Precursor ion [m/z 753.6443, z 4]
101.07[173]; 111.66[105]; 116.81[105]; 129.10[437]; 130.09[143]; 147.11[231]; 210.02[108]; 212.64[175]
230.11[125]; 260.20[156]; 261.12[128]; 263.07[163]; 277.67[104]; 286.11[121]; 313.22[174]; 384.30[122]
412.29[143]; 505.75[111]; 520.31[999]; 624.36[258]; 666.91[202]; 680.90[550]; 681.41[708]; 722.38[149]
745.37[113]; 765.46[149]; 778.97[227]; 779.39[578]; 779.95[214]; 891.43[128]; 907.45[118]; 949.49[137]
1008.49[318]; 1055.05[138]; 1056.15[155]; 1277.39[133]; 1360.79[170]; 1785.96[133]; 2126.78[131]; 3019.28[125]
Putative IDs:
#1 KALVVTIQEAHGLPVM[Oxidation]DGQTQGSDPYIK (90%)
Molecular formula: C132H215N35O43S; Calculated monoisotopic mass: 3010.5434 Da; Mass error: +1.6 ppm; Explained intensity: 70%; Bonds covered: 12 of 27; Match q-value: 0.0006; Protein match: Synaptotagmin-11 (Syt11, O08835); Location: 171-198; Organism: Rattus norvegicus
Interpreted peaks: y4 (520.31), b13²⁺ iso1 (681.41), y7 (779.39), b13²⁺ (680.90), y1-H2O (129.10), y9 (1008.49), b12²⁺ (624.36), y1 (147.11), b15²⁺ (778.97), b3 (313.22), Imm-Q (101.07), b13 (1360.79), int M[Oxidation]D (263.07), y2 (260.20), y6 (722.38), y1-NH3 (130.09), b4 (412.29), int PY (261.12), int QT (230.11), a4 (384.30), y8 (907.45)

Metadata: Organisms in this study: Mus musculus and Rattus norvegicus. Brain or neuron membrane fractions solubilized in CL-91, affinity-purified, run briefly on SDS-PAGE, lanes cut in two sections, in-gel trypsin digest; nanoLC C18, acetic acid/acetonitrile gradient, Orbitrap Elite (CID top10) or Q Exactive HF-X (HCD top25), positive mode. The protease here was trypsin.